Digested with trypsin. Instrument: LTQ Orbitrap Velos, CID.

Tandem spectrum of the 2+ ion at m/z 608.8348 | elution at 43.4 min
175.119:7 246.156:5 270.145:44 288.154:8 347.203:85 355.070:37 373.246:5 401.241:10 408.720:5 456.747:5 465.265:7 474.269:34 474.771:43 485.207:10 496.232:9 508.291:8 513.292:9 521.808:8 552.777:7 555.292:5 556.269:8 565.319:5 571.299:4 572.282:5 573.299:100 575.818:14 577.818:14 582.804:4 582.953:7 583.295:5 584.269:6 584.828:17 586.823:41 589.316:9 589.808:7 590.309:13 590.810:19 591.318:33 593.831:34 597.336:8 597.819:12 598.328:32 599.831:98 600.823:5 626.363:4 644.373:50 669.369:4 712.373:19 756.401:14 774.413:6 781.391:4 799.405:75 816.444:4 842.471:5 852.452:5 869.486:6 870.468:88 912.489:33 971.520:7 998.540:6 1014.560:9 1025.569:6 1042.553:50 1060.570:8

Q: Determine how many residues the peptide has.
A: A total of 11 residues.

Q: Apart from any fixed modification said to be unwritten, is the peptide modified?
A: No modifications to list.

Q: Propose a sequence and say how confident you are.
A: SSLLSRPETAR - confident

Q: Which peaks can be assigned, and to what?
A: y1 at 175.119 | y2 at 246.156 | b3-H2O at 270.145 | b3 at 288.154 | y3 at 347.203 | a4 at 373.246 | b4 at 401.241 | y7++ at 408.720 | y8-NH3++ at 456.747 | y8++ at 465.265 | y9-NH3++ at 513.292 | y9++ at 521.808 | y5-H2O at 555.292 | y5-NH3 at 556.269 | y10++ at 565.319 | y5 at 573.299 | p-H2O++ at 599.831 | b6-H2O at 626.363 | b6 at 644.373 | y6-NH3 at 712.373 | y7-NH3 at 799.405 | a8 at 842.471 | b8-H2O at 852.452 | b8 at 870.468 | y8-NH3 at 912.489 | b9 at 971.520 | a10 at 1014.560 | y9-NH3 at 1025.569 | b10 at 1042.553

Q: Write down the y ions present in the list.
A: y1, y2, y3, y5, y7, y8, y9 and y10.